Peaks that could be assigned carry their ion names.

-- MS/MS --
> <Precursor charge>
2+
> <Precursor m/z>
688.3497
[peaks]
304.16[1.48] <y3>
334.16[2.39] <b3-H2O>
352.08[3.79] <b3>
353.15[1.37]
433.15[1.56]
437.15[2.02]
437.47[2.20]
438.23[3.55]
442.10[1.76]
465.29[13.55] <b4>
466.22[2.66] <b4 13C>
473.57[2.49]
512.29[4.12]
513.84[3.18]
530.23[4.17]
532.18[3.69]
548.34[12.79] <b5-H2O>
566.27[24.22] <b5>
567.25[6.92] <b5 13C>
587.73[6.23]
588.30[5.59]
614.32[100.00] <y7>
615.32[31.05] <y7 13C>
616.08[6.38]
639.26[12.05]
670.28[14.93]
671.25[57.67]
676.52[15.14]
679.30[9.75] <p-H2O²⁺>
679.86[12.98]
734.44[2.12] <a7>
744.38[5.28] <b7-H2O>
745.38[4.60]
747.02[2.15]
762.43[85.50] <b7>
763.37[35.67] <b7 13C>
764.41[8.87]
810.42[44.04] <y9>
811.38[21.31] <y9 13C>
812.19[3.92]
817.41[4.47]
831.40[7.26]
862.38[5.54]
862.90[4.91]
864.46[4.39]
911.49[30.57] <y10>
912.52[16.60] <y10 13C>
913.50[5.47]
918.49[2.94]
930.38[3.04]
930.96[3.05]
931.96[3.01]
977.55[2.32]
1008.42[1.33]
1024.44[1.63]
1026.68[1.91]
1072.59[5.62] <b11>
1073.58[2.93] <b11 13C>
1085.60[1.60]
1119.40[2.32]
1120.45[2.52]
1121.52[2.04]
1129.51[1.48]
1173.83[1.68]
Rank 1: TSYITPVPGGVGPM
Probability: 90%
Modified residues: none
Calculated mass: 1374.6853 Da
Share of listed intensity explained: 65%
Backbone bonds with an ion: 5 of 13
Protein match: C-1-tetrahydrofolate synthase, mitochondrial (MIS1, P09440)
Position in protein: 294-307
Protein's organism: Saccharomyces cerevisiae
Specificity: one end was not made by the enzyme
Residues the ladder does not order: T1-Y3, P6-V7, P8-V11, G12-M14

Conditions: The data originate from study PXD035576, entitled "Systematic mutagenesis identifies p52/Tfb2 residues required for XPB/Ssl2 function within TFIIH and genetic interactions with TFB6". Sample: Saccharomyces cerevisiae. Recorded for this sample: material: Rad3-protein A immunoprecipitate (TFIIH) from whole-cell extract; medium: CSM minus leucine; extract: IgG pull-down, TEV elution, trypsin digest. The proteins were cleaved with trypsin. Mass spectrometer used: Orbitrap Eclipse. Fragment masses are of low resolution, good to about 0.5 m/z.